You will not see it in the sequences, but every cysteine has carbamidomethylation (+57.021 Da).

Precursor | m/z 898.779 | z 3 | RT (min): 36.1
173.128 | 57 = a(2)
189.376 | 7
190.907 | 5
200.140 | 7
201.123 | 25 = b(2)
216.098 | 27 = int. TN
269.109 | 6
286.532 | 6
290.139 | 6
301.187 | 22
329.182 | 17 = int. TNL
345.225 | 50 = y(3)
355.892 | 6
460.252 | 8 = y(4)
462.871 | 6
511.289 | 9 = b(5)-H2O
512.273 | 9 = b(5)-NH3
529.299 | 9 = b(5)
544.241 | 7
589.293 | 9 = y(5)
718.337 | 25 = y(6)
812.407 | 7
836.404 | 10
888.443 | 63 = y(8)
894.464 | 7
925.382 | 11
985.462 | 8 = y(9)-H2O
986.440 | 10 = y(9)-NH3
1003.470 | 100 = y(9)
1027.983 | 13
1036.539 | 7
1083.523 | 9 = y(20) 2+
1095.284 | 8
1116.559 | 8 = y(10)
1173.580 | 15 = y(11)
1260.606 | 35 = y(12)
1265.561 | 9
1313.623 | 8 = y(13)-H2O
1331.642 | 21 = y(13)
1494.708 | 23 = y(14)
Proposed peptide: TVTNLLSNNDKYASGIN[Deamidated]GIEEDGIR
Confidence: 0.99
Modified residues: deamidation on N17; Elemental formula: C113H184N32O44; Calculated monoisotopic mass: 2693.3144 Da; Matched intensity: 78%; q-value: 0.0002; Protein's organism: Flavobacterium johnsoniae; Precursor neutral mass: 2693.315 Da; Residues whose order the peaks leave open: T1-V2, T3-L5, L6-K11, G18-I19, G23-R25

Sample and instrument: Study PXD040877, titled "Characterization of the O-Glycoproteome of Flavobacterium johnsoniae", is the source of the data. The sample was prepared from Flavobacterium johnsoniae UW101. Enzymatic digestion was performed using trypsin. Tandem mass spectra were obtained on Orbitrap Fusion Lumos.